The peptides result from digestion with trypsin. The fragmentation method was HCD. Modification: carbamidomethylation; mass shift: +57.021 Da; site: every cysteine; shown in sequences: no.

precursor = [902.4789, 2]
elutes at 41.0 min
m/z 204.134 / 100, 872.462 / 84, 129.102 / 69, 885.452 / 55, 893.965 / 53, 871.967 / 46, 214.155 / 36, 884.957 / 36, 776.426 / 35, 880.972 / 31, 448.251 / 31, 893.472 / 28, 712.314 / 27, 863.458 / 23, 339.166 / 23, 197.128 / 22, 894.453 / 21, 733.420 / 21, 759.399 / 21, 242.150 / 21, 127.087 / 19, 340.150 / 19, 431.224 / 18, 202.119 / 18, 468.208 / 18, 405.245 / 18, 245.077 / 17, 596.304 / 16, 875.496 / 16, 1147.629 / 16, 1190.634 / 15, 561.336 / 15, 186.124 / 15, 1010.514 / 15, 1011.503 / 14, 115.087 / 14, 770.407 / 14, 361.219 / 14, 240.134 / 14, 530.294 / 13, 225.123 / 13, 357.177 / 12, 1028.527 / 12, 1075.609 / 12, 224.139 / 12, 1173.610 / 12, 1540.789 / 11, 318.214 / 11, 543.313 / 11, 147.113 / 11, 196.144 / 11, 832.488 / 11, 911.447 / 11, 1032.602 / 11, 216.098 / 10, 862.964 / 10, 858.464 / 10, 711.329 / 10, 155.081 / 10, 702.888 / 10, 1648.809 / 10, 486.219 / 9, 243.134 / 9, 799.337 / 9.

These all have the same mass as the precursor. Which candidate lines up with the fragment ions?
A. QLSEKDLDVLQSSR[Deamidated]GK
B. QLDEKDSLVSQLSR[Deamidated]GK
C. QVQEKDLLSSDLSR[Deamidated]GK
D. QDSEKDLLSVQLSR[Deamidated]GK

(B)
How many b and y ions does each candidate match? 8 for A, 13 for B, 6 for C and 6 for D.

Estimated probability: 0.90
Fragment assignments:
y2+: 204.134
y1-H2O+: 129.102
p-NH3++: 893.965
a2+: 214.155
y7+: 776.426
y4+: 448.251
p-H2O++: 893.472
b6-NH3+: 712.314
b3-H2O+: 339.166
y7-NH3+: 759.399
b2+: 242.150
b3-NH3+: 340.150
y4-NH3+: 431.224
b4-H2O+: 468.208
internal-DE: 245.077
b5-H2O+: 596.304
y8+: 875.496
y11+: 1190.634
y5+: 561.336
y2-H2O+: 186.124
b9-H2O+: 1010.514
b9-NH3+: 1011.503
y3+: 361.219
b2-NH3+: 225.123
b3+: 357.177
b9+: 1028.527
y10+: 1075.609
b2-H2O+: 224.139
y11-NH3+: 1173.610
y1+: 147.113
b8-H2O+: 911.447
internal-SQ: 216.098
y8-NH3+: 858.464
b6-H2O+: 711.329
b4+: 486.219